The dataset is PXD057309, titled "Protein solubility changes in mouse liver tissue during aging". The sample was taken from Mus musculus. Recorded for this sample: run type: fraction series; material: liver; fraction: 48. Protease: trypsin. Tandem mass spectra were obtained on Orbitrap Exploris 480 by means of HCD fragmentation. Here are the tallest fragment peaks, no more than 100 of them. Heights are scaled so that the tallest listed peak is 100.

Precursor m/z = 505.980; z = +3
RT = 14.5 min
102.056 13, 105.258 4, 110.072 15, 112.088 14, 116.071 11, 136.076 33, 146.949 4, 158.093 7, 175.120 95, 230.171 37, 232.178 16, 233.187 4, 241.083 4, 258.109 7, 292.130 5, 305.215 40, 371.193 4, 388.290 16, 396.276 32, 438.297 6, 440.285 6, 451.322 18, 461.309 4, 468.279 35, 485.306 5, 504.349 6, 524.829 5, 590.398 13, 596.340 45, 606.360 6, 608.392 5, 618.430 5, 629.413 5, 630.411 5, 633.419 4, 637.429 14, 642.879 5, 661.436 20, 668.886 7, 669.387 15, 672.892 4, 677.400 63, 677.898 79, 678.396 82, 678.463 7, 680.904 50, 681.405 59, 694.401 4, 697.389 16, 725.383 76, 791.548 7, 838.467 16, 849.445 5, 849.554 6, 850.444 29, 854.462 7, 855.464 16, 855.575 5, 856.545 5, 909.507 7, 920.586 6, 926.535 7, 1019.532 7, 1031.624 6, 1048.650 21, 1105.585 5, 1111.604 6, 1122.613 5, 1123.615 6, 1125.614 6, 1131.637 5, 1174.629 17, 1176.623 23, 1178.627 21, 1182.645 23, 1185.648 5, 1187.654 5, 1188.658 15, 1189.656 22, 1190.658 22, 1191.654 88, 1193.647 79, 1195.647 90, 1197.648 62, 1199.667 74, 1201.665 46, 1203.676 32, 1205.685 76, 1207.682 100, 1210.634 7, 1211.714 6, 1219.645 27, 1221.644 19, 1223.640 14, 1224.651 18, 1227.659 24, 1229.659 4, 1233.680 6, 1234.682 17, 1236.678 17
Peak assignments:
mz,ion
102.056,imm E
112.088,imm R-NH3
136.076,imm Y
158.093,y1-NH3
175.120,y1
305.215,whole tag
371.193,internal QEI
396.276,y4 2+
440.285,a1
468.279,b1
524.829,y6 2+
590.398,y2-NH3
596.340,b2
661.436,y3-NH3
678.463,y3
697.389,a3
725.383,b3
791.548,y4
838.467,b4
909.507,b5
920.586,y5
1031.624,y6-NH3
1048.650,y6
Proposed sequence: [TMTpro]-YQEIAK[TMTpro]R
Conf.: firm, 99%
Runners-up: none
PTMs: a TMTpro tag on the N-terminus and a TMTpro tag on K6; Calculated mass: 1514.9066 Da; Bond coverage: 6 of 6; Source protein: NADH dehydrogenase [ubiquinone] 1 alpha subcomplex subunit 7 (Ndufa7, Q9Z1P6); Residues: 28-34; Neutral mass: 1514.918 Da; Residues the ladder does not order: none